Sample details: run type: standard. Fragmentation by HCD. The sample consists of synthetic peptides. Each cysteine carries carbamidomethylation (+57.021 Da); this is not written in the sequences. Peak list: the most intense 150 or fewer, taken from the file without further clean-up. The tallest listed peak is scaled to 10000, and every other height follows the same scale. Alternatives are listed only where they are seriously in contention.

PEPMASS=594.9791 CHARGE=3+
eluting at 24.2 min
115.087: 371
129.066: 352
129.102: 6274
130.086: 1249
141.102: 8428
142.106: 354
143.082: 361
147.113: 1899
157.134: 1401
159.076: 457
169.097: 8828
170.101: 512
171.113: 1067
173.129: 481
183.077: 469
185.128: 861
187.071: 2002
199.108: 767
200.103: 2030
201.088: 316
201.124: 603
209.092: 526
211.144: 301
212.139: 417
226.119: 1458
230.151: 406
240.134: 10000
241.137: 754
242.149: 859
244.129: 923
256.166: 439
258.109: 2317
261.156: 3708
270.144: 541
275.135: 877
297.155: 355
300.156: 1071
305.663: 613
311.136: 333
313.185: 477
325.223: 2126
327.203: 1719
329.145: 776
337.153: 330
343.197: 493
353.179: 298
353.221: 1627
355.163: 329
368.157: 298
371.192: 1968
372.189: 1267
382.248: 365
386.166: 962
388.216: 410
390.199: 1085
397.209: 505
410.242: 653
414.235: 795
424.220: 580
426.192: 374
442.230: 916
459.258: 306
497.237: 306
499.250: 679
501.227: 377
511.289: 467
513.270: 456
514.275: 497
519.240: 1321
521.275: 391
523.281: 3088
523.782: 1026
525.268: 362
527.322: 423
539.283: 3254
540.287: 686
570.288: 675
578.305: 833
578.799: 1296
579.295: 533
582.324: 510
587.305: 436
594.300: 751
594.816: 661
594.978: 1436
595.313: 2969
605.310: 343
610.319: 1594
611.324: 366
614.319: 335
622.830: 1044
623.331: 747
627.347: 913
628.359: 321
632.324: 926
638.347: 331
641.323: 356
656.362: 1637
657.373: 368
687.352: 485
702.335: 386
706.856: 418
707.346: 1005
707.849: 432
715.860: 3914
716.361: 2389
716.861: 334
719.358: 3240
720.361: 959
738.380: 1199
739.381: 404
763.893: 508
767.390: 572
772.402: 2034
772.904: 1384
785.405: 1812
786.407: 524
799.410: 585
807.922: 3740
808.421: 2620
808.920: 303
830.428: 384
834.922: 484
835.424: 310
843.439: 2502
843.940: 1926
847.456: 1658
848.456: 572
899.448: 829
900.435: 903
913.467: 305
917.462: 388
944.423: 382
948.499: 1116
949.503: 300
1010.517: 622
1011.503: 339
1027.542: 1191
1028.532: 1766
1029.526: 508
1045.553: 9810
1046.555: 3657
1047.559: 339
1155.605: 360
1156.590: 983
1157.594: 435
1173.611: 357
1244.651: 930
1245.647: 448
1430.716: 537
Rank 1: PAALGEAQPTKSLEENK - 99%
PTMs: none
Elemental formula: C76H127N21O28
Calculated monoisotopic mass: 1781.9159 Da
Bonds covered: 16 of 16
Peak assignments: int AA-28 at 115.087 | y1-18 at 129.102 | y1-17 at 130.086 | a2 at 141.102 | a2+i at 142.106 | int AA at 143.082 | y1 at 147.113 | int AL-28 at 157.134 | int GE-28 at 159.076 | b2 at 169.097 | b2+i at 170.101 | int LG at 171.113 | int SL-28 at 173.129 | int EA-18 at 183.077 | int AL at 185.128 | int GE at 187.071 | int PT at 199.108 | int AQ at 200.103 | int EA at 201.088 | int SL at 201.124 | a3 at 212.139 | int QP at 226.119 | int TK at 230.151 | b3 at 240.134 | b3+i at 241.137 | int ALG at 242.149 | y2-17 at 244.129 | int AAL at 256.166 | int GEA at 258.109 | y2 at 261.156 | int AQP at 297.155 | int LGE at 300.156 | int EAQ-18 at 311.136 | int AALG at 313.185 | a4 at 325.223 | int PTK at 327.203 | int EAQ at 329.145 | b4 at 353.221 | int ALGE at 371.192 | y3-18 at 372.189 | a5 at 382.248 | int GEAQ at 386.166 | y3 at 390.199 | b5 at 410.242 | int PTKS at 414.235 | y4-18 at 501.227 | a6 at 511.289 | y9-18^2 at 514.275 | y4 at 519.240 | b6-18 at 521.275 | y9^2 at 523.281 | y9^2+i at 523.782 | int PTKSL at 527.322 | b6 at 539.283 | b6+i at 540.287 | y10-18^2 at 578.305 | y10-17^2 at 578.799 | y10-17^2+i at 579.295 | a7 at 582.324 | y10^2 at 587.305 | parent^3 at 594.978 | parent^3+i at 595.313 | b7 at 610.319 | b7+i at 611.324 | y5-18 at 614.319 | y11^2 at 622.830 | y11^2+i at 623.331 | y5 at 632.324 | int PTKSLE at 656.362 | y12^2 at 687.352 | y6-17 at 702.335 | y13-18^2 at 706.856 | y13-17^2 at 707.346 | y13-17^2+i at 707.849 | y13^2 at 715.860 | y13^2+i at 716.361 | y13^2+2i at 716.861 | y6 at 719.358 | y6+i at 720.361 | b8 at 738.380 | b8+i at 739.381 | y14-17^2 at 763.893 | y14^2 at 772.402 | y14^2+i at 772.904 | y15-17^2 at 799.410 | y15^2 at 807.922 | y15^2+i at 808.421 | y15^2+2i at 808.920 | y7-17 at 830.428 | y16-17^2 at 834.922 | y16-17^2+i at 835.424 | y16^2 at 843.439 | y16^2+i at 843.940 | y7 at 847.456 | y7+i at 848.456 | y8 at 948.499 | y8+i at 949.503 | y9-18 at 1027.542 | y9-17 at 1028.532 | y9 at 1045.553 | y9+i at 1046.555 | y9+2i at 1047.559 | y10-18 at 1155.605 | y10-17 at 1156.590 | y10-17+i at 1157.594 | y10 at 1173.611 | y11 at 1244.651 | y11+i at 1245.647 | y13 at 1430.716